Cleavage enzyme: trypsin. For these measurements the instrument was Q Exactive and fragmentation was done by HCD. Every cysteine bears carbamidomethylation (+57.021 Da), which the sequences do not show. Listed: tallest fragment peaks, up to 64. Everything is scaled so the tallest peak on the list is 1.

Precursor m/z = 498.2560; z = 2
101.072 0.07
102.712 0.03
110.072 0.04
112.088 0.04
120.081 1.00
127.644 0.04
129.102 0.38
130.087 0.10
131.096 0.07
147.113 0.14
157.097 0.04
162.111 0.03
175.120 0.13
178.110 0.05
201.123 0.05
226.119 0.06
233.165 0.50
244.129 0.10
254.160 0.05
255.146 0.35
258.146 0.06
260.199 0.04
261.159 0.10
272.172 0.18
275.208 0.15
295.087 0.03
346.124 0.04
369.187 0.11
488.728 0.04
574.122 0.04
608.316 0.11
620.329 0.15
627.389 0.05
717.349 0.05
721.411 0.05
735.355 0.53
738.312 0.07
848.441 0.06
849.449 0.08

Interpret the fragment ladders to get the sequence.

The neutral mass is 994.497 Da for the 2+ precursor at m/z 498.2560.

y-ion ladder, read starting at the C-terminus, from H2O plus a proton (19.018):
y1 147.113: +128.095 = K
y2 275.208: +128.095 = K
y(n) 620.329: +345.121 = a gap (residues unknown)
y(n) 735.355: +115.026 = D
y(n) 848.441: +113.086 = L/I
The gap from the last y ion to the whole peptide (MH+) is 147.06, which corresponds to F

Together the steps give FLD[345.121]KK, with each open stretch written as its mass. I and L are not distinguished.

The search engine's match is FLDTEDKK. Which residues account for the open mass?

TED weighs 345.117, for the gap of 345.121.
The peptide's calculated mass is 994.497 Da.

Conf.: 98%
Ion assignments: imm. F 120.081; y1-H2O 129.102; y1-NH3 130.087; y1 147.113; a2 233.165; int DK 244.129; b2 261.159; y2 275.208; int DTE 346.124; y5 620.329; y6-H2O 717.349; y6 735.355; y7 848.441